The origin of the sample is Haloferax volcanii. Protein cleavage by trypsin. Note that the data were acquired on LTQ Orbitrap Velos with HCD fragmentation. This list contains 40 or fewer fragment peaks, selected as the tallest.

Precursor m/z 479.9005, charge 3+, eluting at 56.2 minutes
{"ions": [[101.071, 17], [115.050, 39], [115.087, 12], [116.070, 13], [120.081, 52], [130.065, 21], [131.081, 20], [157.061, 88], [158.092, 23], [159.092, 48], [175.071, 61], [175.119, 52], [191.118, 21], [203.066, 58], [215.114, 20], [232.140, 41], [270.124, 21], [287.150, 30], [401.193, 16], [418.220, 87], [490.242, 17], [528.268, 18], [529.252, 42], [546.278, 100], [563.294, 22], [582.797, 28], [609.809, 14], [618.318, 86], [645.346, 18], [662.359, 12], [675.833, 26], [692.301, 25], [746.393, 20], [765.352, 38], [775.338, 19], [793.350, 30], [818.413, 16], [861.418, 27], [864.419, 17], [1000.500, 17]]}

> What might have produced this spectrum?
SDAFRDTVQWGR
Probability correct: 99%
Competing matches: none in contention

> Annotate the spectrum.
immonium Q at 101.071; immonium F at 120.081; y1-NH3 at 158.092; immonium W at 159.092; a2 at 175.071; y1 at 175.119; b2 at 203.066; y2-NH3 at 215.114; y2 at 232.140; y3-NH3 at 401.193; y3 at 418.220; DAFR internal at 490.242; y4-H2O at 528.268; y4-NH3 at 529.252; y4 at 546.278; y9²⁺ at 582.797; y10-NH3²⁺ at 609.809; y10²⁺ at 618.318; y5 at 645.346; y11²⁺ at 675.833; b6 at 692.301; y6 at 746.393; a7 at 765.352; b7-H2O at 775.338; b7 at 793.350; y7 at 861.418; y8-NH3 at 1000.500

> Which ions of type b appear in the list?
b2, b6 and b7.

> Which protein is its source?
Heme-binding protein (FQA18_01475, A0A558GF54), residues 486 to 497; it is shared, with other genes numbering 2.